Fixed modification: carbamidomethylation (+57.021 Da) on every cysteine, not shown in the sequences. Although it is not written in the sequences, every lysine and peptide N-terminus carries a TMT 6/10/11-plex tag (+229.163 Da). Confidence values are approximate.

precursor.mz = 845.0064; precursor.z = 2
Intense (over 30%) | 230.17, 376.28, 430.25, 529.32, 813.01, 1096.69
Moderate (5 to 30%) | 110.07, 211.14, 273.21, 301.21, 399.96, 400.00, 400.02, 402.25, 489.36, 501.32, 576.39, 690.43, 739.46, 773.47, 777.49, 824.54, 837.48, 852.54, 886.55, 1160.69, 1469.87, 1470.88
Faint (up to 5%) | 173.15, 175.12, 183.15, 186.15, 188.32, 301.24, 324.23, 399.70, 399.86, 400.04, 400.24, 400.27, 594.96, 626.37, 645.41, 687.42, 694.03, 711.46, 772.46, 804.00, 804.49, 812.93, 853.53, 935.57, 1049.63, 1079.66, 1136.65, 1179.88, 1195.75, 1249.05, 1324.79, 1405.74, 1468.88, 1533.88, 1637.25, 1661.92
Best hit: AEVPLIM(ox)NSIK
Estimated probability: 0.99
Alternatives: n/a
Chemical formula: C70[13C]8H135N15[15N]2O21S
Calculated monoisotopic mass: 1687.9948 Da
Explained intensity: 79%
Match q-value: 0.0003
From protein: N-terminal asparagine amidase (Ntan1, A0ABK0L785)
Taxon: Rattus norvegicus
Precursor neutral mass: 1687.998 Da
Order not fixed by the main ion series: none
Matched peaks:
183.15 int PL-CO
211.14 int PL
230.17 intact tag
273.21 a(1)
301.21 b(1)
324.23 int PLI
376.28 y(1)
402.25 a(2)
430.25 b(2)
489.36 y(2)
501.32 a(3)
529.32 b(3)
576.39 y(3)
626.37 b(4)
690.43 y(4)
711.46 a(5)
739.46 b(5)
773.47 y(5)-CH4SO
813.01 parent-CH4SO(2+)
824.54 a(6)
852.54 b(6)
886.55 y(6)-CH4SO
1096.69 y(8)-CH4SO
1136.65 b(9)-CH4SO
1160.69 y(8)

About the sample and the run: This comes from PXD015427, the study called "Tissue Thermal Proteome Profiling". Material from Rattus norvegicus was analysed. The protease here was trypsin. Recorded with HCD fragmentation (instrument: Q Exactive).